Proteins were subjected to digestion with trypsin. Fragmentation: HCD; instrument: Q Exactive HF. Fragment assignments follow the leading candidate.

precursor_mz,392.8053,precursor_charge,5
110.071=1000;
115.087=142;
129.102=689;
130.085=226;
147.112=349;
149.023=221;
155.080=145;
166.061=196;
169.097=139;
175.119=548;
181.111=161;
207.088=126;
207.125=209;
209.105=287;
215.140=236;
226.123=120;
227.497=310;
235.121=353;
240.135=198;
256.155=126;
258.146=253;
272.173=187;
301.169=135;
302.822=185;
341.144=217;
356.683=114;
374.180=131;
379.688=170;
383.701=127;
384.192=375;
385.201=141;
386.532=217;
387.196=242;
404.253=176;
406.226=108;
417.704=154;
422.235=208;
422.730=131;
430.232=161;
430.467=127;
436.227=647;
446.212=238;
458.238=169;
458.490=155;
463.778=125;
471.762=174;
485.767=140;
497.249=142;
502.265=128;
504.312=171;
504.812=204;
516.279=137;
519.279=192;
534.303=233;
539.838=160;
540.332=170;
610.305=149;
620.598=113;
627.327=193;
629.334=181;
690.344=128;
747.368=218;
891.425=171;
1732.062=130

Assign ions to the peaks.
147.11 (y1), 404.25 (y3), 519.28 (y4), 690.34 (y6), 747.37 (y7), 374.18 (y7^2), 417.70 (y8^2), 891.43 (y9), 446.21 (y9^2), 436.23 (b7^2), 485.77 (b8^2), 129.10 (y1-H2O), 130.09 (y1-NH3), 258.15 (y2-H2O), 627.33 (b12-NH3^2), 215.14 (a2), 110.07 (Imm-H)

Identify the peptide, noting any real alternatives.
LETHRPHVVGSGGNDKEK [0.99]

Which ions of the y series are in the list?
y1, y3, y4, y6, y7, y8 and y9.

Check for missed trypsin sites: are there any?
The missed-cleavage count is 1, with no cut after K16.